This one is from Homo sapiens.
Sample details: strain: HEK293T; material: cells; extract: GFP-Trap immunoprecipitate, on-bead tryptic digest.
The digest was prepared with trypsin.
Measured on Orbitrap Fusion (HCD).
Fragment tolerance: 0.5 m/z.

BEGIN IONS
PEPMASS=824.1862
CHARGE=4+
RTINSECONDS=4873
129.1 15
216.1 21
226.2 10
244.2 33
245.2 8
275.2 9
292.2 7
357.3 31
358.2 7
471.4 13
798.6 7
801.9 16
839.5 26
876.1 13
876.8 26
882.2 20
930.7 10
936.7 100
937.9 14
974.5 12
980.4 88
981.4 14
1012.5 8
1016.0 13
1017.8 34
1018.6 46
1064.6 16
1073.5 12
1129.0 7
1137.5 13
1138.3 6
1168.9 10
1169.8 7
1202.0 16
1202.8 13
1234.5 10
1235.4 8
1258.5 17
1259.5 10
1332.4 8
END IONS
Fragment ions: 275.2 y2, 471.4 y4, 1016.0 y17^2+, 1073.5 y18^2+, 1137.5 y19^2+, 1202.0 y20^2+, 801.9 y20^3+, 1258.5 y21^2+, 839.5 y21^3+, 882.2 y22^3+, 1017.8 y25^3+, 244.2 b2, 357.3 b3, 1234.5 b20^2+, 129.1 y1-H2O, 226.2 b2-H2O, 216.1 a2, 358.2 b3 M+1
Putative peptide: NELMYQLEQDHDLQAILQERELLPVKK - highly likely
Formula: C145H237N39O46S; Precursor error: +0.9 ppm; Backbone bonds with an ion: 11 of 26; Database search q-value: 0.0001; Organism: Homo sapiens; Residues whose order the peaks leave open: N1-E2, M4-Y5, H11-R20, E21-L23, P24-V25